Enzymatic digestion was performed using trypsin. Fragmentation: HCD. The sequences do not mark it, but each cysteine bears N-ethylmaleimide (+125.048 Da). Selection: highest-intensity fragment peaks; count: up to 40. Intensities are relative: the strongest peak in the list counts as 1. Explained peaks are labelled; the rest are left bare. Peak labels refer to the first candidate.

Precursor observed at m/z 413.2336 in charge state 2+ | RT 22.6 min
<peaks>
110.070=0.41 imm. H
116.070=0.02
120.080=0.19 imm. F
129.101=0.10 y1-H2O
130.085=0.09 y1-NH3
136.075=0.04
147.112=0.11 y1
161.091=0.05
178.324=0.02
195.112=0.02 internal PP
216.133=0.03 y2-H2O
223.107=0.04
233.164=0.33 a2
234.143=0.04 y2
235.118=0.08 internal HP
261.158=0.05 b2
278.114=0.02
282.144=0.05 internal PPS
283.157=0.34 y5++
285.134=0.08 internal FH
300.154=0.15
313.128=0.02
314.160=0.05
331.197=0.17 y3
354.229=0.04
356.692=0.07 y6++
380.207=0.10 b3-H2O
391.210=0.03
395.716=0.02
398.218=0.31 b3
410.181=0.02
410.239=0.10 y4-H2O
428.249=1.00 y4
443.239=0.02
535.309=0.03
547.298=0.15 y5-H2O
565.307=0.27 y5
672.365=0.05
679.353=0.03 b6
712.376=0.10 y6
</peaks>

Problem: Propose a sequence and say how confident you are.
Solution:
1. LFHPPSK, secure

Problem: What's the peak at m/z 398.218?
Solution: m/z 398.218 corresponds to b3, i.e. the first 3 residues (LFH), charge 1+.

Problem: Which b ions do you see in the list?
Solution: b2, b3 and b6.

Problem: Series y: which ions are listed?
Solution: y1, y2, y3, y4, y5 and y6.